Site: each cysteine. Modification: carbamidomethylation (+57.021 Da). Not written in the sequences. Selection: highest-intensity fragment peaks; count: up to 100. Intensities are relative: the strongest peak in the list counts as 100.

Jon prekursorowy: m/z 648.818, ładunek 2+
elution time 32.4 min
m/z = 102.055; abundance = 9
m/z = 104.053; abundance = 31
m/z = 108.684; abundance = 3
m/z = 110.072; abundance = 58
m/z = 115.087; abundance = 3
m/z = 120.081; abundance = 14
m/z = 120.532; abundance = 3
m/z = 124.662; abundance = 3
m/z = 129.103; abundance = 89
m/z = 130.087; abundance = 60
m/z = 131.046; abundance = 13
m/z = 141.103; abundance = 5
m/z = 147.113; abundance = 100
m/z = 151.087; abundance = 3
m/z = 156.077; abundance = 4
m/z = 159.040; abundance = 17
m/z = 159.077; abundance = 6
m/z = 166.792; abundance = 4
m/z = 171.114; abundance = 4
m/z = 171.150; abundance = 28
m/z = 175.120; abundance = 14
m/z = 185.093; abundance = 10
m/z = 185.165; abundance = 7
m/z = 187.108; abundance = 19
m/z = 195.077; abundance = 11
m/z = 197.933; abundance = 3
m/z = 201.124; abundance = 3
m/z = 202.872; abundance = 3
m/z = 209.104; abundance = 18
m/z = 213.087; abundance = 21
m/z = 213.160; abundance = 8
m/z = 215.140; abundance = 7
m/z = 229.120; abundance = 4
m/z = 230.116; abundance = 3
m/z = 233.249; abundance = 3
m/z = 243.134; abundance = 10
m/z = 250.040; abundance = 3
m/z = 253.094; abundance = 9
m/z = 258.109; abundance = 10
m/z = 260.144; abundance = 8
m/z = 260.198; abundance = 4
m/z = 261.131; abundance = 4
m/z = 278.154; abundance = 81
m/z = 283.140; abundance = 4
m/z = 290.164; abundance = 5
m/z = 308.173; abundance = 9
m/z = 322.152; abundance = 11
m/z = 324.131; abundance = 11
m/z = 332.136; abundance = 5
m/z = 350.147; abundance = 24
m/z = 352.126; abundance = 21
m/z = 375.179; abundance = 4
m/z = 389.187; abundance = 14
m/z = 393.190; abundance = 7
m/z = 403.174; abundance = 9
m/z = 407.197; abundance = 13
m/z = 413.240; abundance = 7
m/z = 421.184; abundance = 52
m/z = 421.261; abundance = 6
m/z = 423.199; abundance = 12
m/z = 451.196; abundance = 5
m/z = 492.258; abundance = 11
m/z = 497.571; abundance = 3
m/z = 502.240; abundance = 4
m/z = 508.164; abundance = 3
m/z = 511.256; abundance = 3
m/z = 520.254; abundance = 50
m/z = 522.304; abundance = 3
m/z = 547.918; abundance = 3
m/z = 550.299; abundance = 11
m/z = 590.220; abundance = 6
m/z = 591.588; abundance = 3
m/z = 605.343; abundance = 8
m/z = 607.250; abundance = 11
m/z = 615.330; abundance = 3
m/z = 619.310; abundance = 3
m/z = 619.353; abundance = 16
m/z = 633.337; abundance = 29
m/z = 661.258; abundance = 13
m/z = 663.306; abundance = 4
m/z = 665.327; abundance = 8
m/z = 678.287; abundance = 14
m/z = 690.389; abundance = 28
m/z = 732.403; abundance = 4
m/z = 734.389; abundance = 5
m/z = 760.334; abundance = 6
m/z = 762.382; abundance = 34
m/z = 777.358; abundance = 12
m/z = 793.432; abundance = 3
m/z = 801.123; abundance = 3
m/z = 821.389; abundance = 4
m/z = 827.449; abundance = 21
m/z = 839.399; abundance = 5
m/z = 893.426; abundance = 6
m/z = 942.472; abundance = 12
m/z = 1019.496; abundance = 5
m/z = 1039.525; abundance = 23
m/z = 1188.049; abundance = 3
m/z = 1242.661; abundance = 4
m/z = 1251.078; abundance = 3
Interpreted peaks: 147.113 is y1 | 278.154 is y2 | 407.197 is y3 | 619.353 is y5 | 690.389 is y6 | 827.449 is y7 | 942.472 is y8 | 1039.525 is y9 | 159.040 is b1 | 258.109 is b2 | 607.250 is b5 | 678.287 is b6 | 777.358 is b7 | 389.187 is b7^2 | 129.103 is y1-H2O | 130.087 is y1-NH3 | 260.144 is y2-H2O | 261.131 is y2-NH3 | 511.256 is y9-H2O^2 | 131.046 is a1 | 230.116 is a2 | 171.114 is internal AV | 185.093 is internal PD-CO | 185.165 is internal VL-CO | 209.104 is internal HA | 213.087 is internal PD | 213.160 is internal VL | 215.140 is internal LE-CO | 243.134 is internal LE | 253.094 is internal DH | 308.173 is internal HAV | 324.131 is internal DHA | 350.147 is internal PDH | 413.240 is internal AVLE | 421.184 is internal PDHA | 421.261 is internal HAVL | 423.199 is internal DHAV | 520.254 is internal PDHAV | 633.337 is internal PDHAVL | 102.055 is imm(E) | 104.053 is imm(M) | 110.072 is imm(H)
Call: (+43.01)-DVPDHAVLEMK - 99%
Mods: carbamylation on the N-terminus
Chemical formula: C55H89N15O19S
Calculated monoisotopic mass: 1295.6180 Da
Bonds covered: 10 of 10
Protein match: Heterogeneous nuclear ribonucleoprotein U-like protein 1 (HNRNPUL1, Q9BUJ2)
Protein positions: 552-562
Precursor neutral mass: 1295.621 Da

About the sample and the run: Sample origin: Homo sapiens. Sample conditions: clinical group: histologically normal; time: adult; material: monocytes; extract: basic reversed-phase peptide fractionation; method: basic reversed-phase fractionation, LTQ Orbitrap Velos; fraction: 22. Peptides were produced with trypsin as the protease. The technique used to fragment the peptides was HCD.